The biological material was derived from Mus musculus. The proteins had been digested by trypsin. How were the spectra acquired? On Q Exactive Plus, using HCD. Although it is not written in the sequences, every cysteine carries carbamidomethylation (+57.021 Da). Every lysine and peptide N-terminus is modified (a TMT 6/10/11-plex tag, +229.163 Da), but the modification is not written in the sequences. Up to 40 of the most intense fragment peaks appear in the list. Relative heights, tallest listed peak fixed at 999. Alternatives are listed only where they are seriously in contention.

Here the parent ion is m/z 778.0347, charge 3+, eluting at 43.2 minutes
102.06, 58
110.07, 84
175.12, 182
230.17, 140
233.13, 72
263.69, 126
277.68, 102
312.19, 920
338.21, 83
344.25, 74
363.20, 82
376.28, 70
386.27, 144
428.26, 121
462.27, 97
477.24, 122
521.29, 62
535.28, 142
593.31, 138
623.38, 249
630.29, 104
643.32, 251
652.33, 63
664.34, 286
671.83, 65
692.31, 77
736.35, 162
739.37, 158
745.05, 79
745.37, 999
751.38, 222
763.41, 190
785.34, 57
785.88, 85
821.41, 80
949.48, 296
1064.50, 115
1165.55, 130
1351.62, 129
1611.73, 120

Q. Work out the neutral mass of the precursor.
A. 2331.082 Da, from (m/z − 1.00728) × 3.

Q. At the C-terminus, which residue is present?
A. Arginine, written R.

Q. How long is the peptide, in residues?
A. Its length is 19 residues.

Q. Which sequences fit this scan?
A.
* RPAS(+79.97)PYGETDGEVAMVTSR (confidence 99%)

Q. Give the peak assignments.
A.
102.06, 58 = immonium E
110.07, 84 = ?
175.12, 182 = y1
230.17, 140 = tag ion
233.13, 72 = ?
263.69, 126 = ?
277.68, 102 = b3++
312.19, 920 = b4-H3PO4++
338.21, 83 = ?
344.25, 74 = ?
363.20, 82 = y3
376.28, 70 = ?
386.27, 144 = b1
428.26, 121 = ?
462.27, 97 = y4
477.24, 122 = ?
521.29, 62 = ?
535.28, 142 = b8-H3PO4++
593.31, 138 = y5
623.38, 249 = b4-H3PO4
630.29, 104 = ?
643.32, 251 = b10-H3PO4++
652.33, 63 = ?
664.34, 286 = y6
671.83, 65 = b11-H3PO4++
692.31, 77 = b10++
736.35, 162 = b12-H3PO4++
739.37, 158 = ?
745.05, 79 = ?
745.37, 999 = p-H3PO4+++
751.38, 222 = ?
763.41, 190 = y7
785.34, 57 = b12++
785.88, 85 = ?
821.41, 80 = b14-H3PO4++
949.48, 296 = y9
1064.50, 115 = y10
1165.55, 130 = y11
1351.62, 129 = y13
1611.73, 120 = y15

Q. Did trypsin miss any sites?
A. No site was missed.